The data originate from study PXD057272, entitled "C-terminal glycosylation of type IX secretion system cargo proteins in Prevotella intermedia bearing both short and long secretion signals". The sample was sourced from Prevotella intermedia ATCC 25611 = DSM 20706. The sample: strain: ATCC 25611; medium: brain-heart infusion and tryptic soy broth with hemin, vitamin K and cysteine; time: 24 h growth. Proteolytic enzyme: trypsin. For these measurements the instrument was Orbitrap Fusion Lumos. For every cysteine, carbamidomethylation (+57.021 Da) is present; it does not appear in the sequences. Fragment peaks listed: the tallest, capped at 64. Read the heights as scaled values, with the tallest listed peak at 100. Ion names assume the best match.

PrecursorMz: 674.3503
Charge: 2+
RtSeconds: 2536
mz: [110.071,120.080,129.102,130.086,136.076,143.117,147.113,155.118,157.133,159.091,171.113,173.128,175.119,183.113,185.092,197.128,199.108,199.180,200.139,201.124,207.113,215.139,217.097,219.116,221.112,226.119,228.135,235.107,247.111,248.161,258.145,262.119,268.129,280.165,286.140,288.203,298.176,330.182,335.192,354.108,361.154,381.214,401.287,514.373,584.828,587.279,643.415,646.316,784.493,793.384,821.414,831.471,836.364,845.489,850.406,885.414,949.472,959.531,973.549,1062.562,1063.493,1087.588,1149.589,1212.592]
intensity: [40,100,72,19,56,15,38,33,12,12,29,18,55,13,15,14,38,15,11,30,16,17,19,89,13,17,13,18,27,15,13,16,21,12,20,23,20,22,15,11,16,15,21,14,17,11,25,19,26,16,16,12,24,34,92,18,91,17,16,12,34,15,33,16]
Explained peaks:
- y1 +R, 175.119
- y6, 646.316
- y7 +F, 793.384
- y8 +G, 850.406
- y9 +V, 949.472
- y10 +I, 1062.562
- y11 +S, 1149.589
- b2 +TP, 199.108
- b3 +S, 286.140
- b3-H2O, 268.129
- b4-H2O, 381.214
- a2, 171.113
- a3, 258.145
- internal PSI-H2O, 280.165
- internal PSI, 298.176
- imm F, 120.080
Possible peptides:
1. TPSIVGFVEGGER (prob. 99%)
Modified residues: none; Molecular formula: C59H94N16O20; Error: +2.2 ppm; Intensity explained: 35%; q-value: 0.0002; Protein's organism: Prevotella intermedia; Observed mass: 1346.686 Da; Order not shown by the fragments: T1-P2, V8-E12